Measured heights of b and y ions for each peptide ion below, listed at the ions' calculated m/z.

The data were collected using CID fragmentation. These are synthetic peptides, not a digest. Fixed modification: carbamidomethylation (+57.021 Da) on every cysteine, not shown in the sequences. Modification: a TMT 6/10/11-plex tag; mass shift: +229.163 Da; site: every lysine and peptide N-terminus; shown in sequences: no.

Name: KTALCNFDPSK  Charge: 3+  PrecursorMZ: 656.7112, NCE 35
280.68 <20> y3^2+
376.28 <40> y1
380.26 <30> b3^2+
436.80 <40> b4^2+
463.31 <20> y2
516.82 <50> b5^2+
560.36 <530> y3
573.84 <140> b6^2+
647.37 <90> b7^2+
675.39 <50> y4
688.48 <10> b2
704.89 <1000> b8^2+
796.93 <10> b10^2+
822.46 <20> y5
872.60 <10> b4
936.50 <20> y6
1408.77 <10> b8

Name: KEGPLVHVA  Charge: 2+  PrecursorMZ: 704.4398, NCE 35
326.18 <40> y3
492.32 <100> b5^2+
541.85 <270> b6^2+
587.43 <30> b1
610.38 <1000> b7^2+
659.92 <620> b8^2+
692.41 <20> y7
716.47 <50> b2
773.49 <20> b3
983.63 <50> b5
1082.70 <190> b6

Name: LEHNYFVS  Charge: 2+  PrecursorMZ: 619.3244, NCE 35
343.25 <10> b1
352.19 <10> y3
362.20 <70> b4^2+
443.73 <360> b5^2+
472.30 <20> b2
515.25 <20> y4
517.27 <940> b6^2+
566.80 <1000> b7^2+
609.36 <100> b3
723.40 <30> b4
886.46 <70> b5
895.39 <20> y7
1033.53 <20> b6

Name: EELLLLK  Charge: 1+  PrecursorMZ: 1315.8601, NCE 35
376.28 <60> y1
488.26 <200> b2
489.36 <230> y2
601.34 <290> b3
602.44 <360> y3
714.42 <490> b4
715.53 <630> y4
827.51 <520> b5
828.61 <1000> y5
940.59 <250> b6
957.65 <70> y6

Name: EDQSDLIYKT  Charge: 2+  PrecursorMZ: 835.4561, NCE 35
359.21 <60> b1
474.24 <350> b2
477.32 <80> y2
602.30 <60> b3
640.39 <220> y3
689.33 <50> b4
753.47 <100> y4
775.93 <810> b9^2+
804.36 <1000> b5
866.55 <350> y5
917.44 <150> b6
981.58 <40> y6
1030.53 <190> b7
1068.61 <70> y7
1193.59 <70> b8
1196.67 <180> y8
1311.70 <50> y9

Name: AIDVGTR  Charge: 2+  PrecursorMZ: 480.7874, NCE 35
175.12 <40> y1
301.21 <30> b1
414.29 <50> b2
432.26 <980> y4
529.32 <1000> b3
547.28 <30> y5
628.39 <40> b4
660.37 <30> y6
685.41 <40> b5
786.46 <50> b6

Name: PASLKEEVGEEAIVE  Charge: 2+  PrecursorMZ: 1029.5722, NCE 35
485.29 <30> b3
598.38 <30> b4
607.36 <70> b7^2+
656.90 <90> b8^2+
685.41 <40> b9^2+
749.93 <130> b10^2+
814.45 <350> b11^2+
845.43 <20> y8
849.97 <980> b12^2+
906.51 <1000> b13^2+
956.05 <840> b14^2+
974.47 <10> y9
1084.68 <20> b6
1103.51 <10> y10
1213.72 <30> b7
1312.79 <40> b8
1369.81 <10> b9
1460.77 <10> y11
1498.85 <10> b10

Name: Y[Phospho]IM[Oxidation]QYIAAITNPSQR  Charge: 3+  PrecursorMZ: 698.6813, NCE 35
301.16 <70> y5^2+
303.18 <47> y2
351.68 <23> y6^2+
390.21 <47> y3
408.22 <47> y7^2+
443.74 <70> y8^2+
473.20 <233> b1
479.26 <70> y9^2+
487.26 <953> y4
535.80 <93> y10^2+
586.28 <744> b2
601.31 <1000> y5
617.33 <163> y11^2+
681.36 <977> y12^2+
702.35 <93> y6
733.32 <93> b3
754.88 <70> y13^2+
811.42 <70> y14^2+
815.44 <419> y7
861.38 <186> b4
886.47 <302> y8
957.51 <349> y9
1024.44 <186> b5
1070.60 <70> y10
1137.53 <140> b6
1208.56 <70> b7
1279.60 <70> b8

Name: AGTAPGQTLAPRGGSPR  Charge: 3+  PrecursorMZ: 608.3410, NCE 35
175.12 <70> y1
272.17 <93> y2
301.21 <186> b1
358.23 <116> b2
359.20 <70> y3
363.70 <70> y7^2+
399.22 <93> y8^2+
416.23 <47> y4
455.76 <116> y9^2+
459.28 <186> b3
473.25 <372> y5
506.29 <140> y10^2+
530.31 <837> b4
570.32 <256> y11^2+
598.83 <1000> y12^2+
627.37 <70> b5
629.35 <47> y6
647.35 <512> y13^2+
675.89 <209> b12^2+
682.87 <326> y14^2+
684.39 <256> b6
704.40 <140> b13^2+
726.40 <209> y7
732.91 <233> b14^2+
761.91 <419> y16^2+
776.43 <582> b15^2+
797.44 <302> y8
812.45 <233> b7
824.95 <442> b16^2+
910.52 <23> y9
913.49 <140> b8
1026.58 <70> b9
1097.62 <70> b10